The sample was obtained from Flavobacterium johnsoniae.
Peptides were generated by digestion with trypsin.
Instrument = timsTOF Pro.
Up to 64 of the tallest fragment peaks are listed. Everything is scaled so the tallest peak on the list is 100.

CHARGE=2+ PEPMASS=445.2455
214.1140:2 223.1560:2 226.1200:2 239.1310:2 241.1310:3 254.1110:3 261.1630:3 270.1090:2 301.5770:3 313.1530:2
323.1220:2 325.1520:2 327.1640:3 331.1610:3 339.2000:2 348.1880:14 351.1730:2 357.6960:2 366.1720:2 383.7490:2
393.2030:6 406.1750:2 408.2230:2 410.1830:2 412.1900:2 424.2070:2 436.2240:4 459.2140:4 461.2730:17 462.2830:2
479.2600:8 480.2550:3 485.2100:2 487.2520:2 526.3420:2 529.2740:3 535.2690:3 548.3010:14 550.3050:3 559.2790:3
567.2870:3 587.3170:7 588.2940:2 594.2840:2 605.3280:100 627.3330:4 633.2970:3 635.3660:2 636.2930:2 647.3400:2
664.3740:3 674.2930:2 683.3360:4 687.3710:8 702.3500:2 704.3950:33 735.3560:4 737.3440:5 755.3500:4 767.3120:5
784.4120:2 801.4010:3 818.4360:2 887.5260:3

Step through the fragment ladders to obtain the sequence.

Precursor at m/z 445.2455 and 2+, hence neutral mass 888.476 Da.

y ions in order from the C-terminus, measured from water plus a proton (19.018):
y ion 348.1880: +329.1702 = a gap that this step does not resolve
y ion 461.2730: +113.0850 = L/I
y ion 548.3010: +87.0280 = S
y ion 605.3280: +57.0270 = G
y ion 704.3950: +99.0670 = V
y ion 818.4360: +114.0410 = N
From the final y ion to the full peptide (MH+): 71.05 = A

That gives ANVGSL{329.1702}; these steps do not settle the rest. L stands for leucine or isoleucine, which have the same mass.

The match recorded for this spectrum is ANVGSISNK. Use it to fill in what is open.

329.1702 Da is SNK, whose residues add up to 329.170.
Whole peptide: calculated 888.466 Da, measured 888.476.

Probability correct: 90%
Ions assigned: b4-NH3 325.1520; y3-NH3 331.1610; y3 348.1880; y4 461.2730; y5 548.3010; y6-H2O 587.3170; y6-NH3 588.2940; y6 605.3280; y7-NH3 687.3710; y7 704.3950; y8 818.4360